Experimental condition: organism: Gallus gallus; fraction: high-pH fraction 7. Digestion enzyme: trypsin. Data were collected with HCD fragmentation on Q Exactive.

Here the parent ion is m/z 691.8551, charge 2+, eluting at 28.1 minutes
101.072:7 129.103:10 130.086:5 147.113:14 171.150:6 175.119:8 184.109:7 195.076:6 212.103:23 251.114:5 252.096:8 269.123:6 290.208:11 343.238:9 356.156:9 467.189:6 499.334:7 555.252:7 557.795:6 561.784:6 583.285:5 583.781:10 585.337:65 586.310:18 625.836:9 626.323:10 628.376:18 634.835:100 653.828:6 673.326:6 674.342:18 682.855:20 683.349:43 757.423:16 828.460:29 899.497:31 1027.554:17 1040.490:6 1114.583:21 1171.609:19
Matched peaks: 147.113 y1; 343.238 y3; 499.334 y4; 628.376 y5; 757.423 y6; 828.460 y7; 899.497 y8; 1027.554 y9; 1114.583 y10; 557.795 y10++; 1171.609 y11; 586.310 y11++; 634.835 y12++; 212.103 b2; 269.123 b3; 356.156 b4; 555.252 b6; 1040.490 b10; 129.103 y1-H2O; 130.086 y1-NH3; 625.836 y12-H2O++; 626.323 y12-NH3++; 195.076 b2-NH3; 251.114 b3-H2O; 252.096 b3-NH3; 467.189 b5-NH3; 184.109 a2; 682.855 prec-H2O++; 683.349 prec-NH3++; 101.072 imm. Q
Best match: NPGSQAAEERPVK
P(correct): 99%
PTMs: none; Elemental formula: C57H95N19O21; Calculated monoisotopic mass: 1381.6950 Da; Precursor mass error: +0.5 ppm; Explained intensity: 77%; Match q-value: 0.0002; Protein: Mitochondrial poly(A) polymerase (MTPAP, F1NBW0); Order taken from the database: P11-V12